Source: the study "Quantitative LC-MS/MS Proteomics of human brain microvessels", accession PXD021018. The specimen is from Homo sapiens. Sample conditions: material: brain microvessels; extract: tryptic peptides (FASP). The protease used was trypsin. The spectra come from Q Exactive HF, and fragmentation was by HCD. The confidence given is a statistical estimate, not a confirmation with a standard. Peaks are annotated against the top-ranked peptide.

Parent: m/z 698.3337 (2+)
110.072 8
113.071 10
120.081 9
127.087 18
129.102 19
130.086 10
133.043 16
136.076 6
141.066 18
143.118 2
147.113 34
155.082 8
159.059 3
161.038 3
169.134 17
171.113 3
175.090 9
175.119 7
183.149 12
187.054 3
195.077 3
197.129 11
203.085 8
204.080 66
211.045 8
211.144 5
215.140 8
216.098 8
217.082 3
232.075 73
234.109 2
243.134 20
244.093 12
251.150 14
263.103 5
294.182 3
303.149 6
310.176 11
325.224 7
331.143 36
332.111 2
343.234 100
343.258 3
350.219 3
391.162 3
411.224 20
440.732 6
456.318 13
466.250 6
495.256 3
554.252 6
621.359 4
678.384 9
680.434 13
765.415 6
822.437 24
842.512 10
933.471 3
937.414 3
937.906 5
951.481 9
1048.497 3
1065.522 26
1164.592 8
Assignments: 127.09 int GP-CO, 129.10 y1-H2O, 130.09 y1-NH3, 133.04 a1, 136.08 imm. Y, 143.12 int AV-CO, 147.11 y1, 155.08 int GP, 171.11 int AV, 183.15 int PI-CO, 197.13 int IT-H2O, 204.08 a2, 211.14 int PI, 215.14 int IT, 216.10 int NE-CO, 232.08 b2, 244.09 int NE, 303.15 a3, 310.18 y2, 331.14 b3, 411.22 y3, 621.36 y5, 678.38 y6, 765.42 y7, 822.44 y8, 933.47 y9-H2O, 951.48 y9, 1048.50 y10-NH3, 1065.52 y10, 1164.59 y11
Best candidate: C[Carbamidomethyl]AVNEGSGPITYK
Conf.: 99%
Modifications: carbamidomethylation on C1; Formula: C59H94N16O21S; Calculated monoisotopic mass: 1394.6500 Da; Mass error: +2.0 ppm; Share of listed intensity explained: 59%; Bond coverage: 10 of 12; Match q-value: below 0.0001; Protein: Platelet endothelial cell adhesion molecule (PECAM1, P16284); Residues: 523-535; Protein's organism: Homo sapiens; Measured neutral mass: 1394.653 Da; Specificity: one end was not made by the enzyme